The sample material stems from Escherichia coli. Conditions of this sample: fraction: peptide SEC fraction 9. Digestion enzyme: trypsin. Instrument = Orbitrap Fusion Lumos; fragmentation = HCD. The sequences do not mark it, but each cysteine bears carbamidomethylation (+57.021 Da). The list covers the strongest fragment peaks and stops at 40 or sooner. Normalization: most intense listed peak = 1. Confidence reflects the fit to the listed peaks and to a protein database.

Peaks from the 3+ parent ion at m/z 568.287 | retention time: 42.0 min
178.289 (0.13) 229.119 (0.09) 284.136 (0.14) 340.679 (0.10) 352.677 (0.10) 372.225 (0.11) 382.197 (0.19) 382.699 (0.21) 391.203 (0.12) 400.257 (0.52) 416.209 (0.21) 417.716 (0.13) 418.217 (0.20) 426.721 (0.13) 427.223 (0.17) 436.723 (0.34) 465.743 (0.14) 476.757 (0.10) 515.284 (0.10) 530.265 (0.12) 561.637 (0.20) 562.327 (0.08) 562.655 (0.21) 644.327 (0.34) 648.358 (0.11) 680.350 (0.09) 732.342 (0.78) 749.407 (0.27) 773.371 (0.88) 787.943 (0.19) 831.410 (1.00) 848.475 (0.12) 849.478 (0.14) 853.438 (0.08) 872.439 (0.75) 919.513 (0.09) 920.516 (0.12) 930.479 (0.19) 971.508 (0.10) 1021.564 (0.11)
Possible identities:
1) KPMDPYVVEEDPGVK | probable, 90%
Modifications: none
Calculated mass: 1701.8284 Da
Matched intensity: 60%
Bonds covered: 6 of 14
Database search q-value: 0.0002
Organism: Escherichia coli
Order taken from the database: K1-Y6, P12-K15
Marked peaks: 400.257 y4; 515.284 y5; 644.327 y6; 773.371 y7; 872.439 y8; 436.723 y8++; 971.508 y9; 732.342 b6; 831.410 b7; 416.209 b7++; 930.479 b8; 465.743 b8++; 530.265 b9++; 229.119 internal-VE
Likely also present: RSHDALTAVTSLSVDK, 3+, precursor 567.31. Ions: 648.358 y6; 680.350 b6; 749.407 y7; 848.475 y8; 919.513 y9